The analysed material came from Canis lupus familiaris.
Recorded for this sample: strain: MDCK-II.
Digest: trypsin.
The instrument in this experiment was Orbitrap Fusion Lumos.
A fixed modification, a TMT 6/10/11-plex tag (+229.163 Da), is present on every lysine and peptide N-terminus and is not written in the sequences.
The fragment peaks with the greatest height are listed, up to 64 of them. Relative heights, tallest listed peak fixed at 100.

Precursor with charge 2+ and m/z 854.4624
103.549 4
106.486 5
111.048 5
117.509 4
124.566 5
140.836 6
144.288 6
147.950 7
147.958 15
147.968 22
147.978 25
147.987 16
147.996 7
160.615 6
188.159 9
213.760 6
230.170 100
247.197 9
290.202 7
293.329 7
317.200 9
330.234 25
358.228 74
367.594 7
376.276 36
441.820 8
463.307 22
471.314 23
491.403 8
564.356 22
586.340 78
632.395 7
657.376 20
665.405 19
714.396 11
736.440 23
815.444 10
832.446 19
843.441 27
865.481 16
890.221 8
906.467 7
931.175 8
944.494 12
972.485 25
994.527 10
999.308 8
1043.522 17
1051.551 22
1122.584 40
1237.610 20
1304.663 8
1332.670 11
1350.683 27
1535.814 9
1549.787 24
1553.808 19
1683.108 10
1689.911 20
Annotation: y1 at 376.276; y2 at 463.307; y3 at 564.356; y4 at 665.405; y5 at 736.440; y6 at 865.481; y7 at 994.527; y8 at 1051.551; y9 at 1122.584; y10 at 1237.610; y11 at 1350.683; b1 at 358.228; b2 at 471.314; b3 at 586.340; b4 at 657.376; b5 at 714.396; b6 at 843.441; b7 at 972.485; b8 at 1043.522; a1 at 330.234; a6 at 815.444; a7 at 944.494; cleaved tag at 230.170
Potential peptides:
* QLDAGEEATTSK | almost certain, 99%
Modified residues: only the fixed ones
Monoisotopic mass: 1706.9092 Da
Bonds covered: 11 of 11
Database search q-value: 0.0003
Protein match: procollagen-proline 4-dioxygenase (P4HA2, A0A8C0QLQ2)
Location: 195-206
Measured neutral mass: 1706.910 Da